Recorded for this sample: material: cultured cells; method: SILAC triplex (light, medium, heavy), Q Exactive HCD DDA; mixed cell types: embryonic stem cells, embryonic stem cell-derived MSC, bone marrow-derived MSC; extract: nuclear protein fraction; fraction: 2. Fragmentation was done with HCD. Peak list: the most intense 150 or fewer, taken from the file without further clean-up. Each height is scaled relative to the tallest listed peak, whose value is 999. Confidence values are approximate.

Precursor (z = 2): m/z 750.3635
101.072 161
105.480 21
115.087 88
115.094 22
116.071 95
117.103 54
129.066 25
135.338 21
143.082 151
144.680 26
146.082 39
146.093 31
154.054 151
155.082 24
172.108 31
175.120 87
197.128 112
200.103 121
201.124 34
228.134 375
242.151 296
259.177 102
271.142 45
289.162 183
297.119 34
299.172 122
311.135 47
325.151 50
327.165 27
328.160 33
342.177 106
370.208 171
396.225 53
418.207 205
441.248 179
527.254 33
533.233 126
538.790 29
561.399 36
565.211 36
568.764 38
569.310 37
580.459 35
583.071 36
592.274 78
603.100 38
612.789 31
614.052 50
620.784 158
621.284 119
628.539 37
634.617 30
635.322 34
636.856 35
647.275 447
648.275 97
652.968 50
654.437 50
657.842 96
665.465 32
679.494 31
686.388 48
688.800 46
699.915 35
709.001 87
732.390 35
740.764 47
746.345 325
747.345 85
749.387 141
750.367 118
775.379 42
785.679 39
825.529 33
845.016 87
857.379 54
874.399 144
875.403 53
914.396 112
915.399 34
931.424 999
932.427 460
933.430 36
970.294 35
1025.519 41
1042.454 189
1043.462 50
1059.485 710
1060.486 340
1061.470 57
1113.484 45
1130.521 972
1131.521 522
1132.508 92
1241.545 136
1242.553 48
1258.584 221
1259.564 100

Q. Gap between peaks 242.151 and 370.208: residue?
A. The gap is 128.057, which matches glutamine (Q), residue mass 128.059.

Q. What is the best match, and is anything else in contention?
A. AAVQAQGQVNDENR (prob. 99%)

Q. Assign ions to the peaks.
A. 931.424 = y8, 1130.521 = y10, 1059.485 = y9, 1131.521 = y10 iso1, 932.427 = y8 iso1, 647.275 = y5, 228.134 = int. VQ, 1060.486 = y9 iso1, 746.345 = y6, 242.151 = b3, 1258.584 = y11, 418.207 = y3, 1042.454 = y9-NH3, 289.162 = y2, 441.248 = b5, 370.208 = b4, 101.072 = imm. Q, 620.784 = y11-H2O²⁺, 143.082 = b2, 874.399 = y7, 1241.545 = y11-NH3, 533.233 = y4, 299.172 = int. AVQ, 200.103 = int. QA, 621.284 = y11-H2O²⁺ iso1, 750.367 = precursor²⁺, 914.396 = y8-NH3, 342.177 = int. QVN, 648.275 = y5 iso1, 115.087 = a2, 175.120 = y1, 747.345 = y6 iso1, 857.379 = y7-NH3, 875.403 = y7 iso1, 1043.462 = y9-NH3 iso1, 1242.553 = y11-NH3 iso1, 1113.484 = y10-NH3, 569.310 = b6, 933.430 = y8 iso2, 915.399 = y8-NH3 iso1, 328.160 = int. QAQ, 172.108 = int. QA-CO

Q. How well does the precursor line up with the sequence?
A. Compared with the calculated m/z (750.3635), the error amounts to 0.0 ppm.

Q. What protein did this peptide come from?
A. Protein LSM14 homolog B (LSM14B, Q9BX40), residues 204 to 217.

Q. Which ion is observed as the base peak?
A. m/z 931.424 represents y8, namely the last 8 residues (GQVNDENR), charge 1+.